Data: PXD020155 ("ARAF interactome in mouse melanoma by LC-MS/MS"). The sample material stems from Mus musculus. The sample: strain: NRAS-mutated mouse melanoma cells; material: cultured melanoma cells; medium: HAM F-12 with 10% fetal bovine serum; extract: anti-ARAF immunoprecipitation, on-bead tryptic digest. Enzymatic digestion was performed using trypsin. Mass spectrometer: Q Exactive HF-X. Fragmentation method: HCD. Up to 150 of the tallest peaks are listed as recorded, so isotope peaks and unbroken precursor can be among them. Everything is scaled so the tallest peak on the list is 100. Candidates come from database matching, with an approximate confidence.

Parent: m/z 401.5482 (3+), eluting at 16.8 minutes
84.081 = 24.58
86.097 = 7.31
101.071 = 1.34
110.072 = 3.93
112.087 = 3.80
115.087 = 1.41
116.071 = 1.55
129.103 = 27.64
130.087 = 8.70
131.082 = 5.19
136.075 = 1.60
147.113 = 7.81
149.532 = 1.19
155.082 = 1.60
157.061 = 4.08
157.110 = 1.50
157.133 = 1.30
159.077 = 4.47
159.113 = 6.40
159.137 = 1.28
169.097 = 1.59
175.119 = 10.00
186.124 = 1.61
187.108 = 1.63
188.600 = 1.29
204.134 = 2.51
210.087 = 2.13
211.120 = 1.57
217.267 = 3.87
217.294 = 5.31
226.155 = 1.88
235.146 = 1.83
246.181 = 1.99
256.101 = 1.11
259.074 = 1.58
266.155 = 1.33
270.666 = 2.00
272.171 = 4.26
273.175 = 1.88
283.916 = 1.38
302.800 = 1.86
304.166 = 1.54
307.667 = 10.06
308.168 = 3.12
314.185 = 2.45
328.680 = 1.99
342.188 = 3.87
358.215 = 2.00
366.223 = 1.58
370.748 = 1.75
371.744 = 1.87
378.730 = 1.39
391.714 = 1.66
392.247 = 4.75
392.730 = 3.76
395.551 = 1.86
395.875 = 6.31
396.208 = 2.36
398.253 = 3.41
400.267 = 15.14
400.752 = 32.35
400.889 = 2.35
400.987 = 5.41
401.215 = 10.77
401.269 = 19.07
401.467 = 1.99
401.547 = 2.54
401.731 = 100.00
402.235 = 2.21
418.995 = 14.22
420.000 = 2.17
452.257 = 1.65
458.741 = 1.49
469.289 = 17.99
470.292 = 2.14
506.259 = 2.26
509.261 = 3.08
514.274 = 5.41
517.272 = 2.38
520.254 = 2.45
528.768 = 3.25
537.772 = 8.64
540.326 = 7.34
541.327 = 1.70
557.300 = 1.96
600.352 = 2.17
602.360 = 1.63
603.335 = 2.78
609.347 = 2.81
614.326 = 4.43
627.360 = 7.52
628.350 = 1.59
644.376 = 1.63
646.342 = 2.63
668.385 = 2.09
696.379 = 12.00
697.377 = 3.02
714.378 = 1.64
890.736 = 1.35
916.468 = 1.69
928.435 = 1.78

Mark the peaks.
129.103 y1-H2O
84.081 imm K-NH3
130.087 y1-NH3
537.772 y10++
147.113 y1
395.875 precursor-NH3+++
112.087 imm R-NH3
528.768 b10++
509.261 y9++
401.547 precursor+++
520.254 b10-NH3++
396.208 precursor-NH3+++ iso1
395.551 precursor-H2O+++
916.468 y8
187.108 y3++
186.124 b2
169.097 b2-NH3
458.741 y8++

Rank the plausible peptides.
KGTANARMPEK 99%

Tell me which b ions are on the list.
b2 and b10.

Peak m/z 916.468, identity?
What appears at m/z 916.468 is y8, namely the last 8 residues (ANARMPEK), charge 1+.

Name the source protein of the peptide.
Large ribosomal subunit protein eL19 (Rpl19, P84099), residues 82 to 92.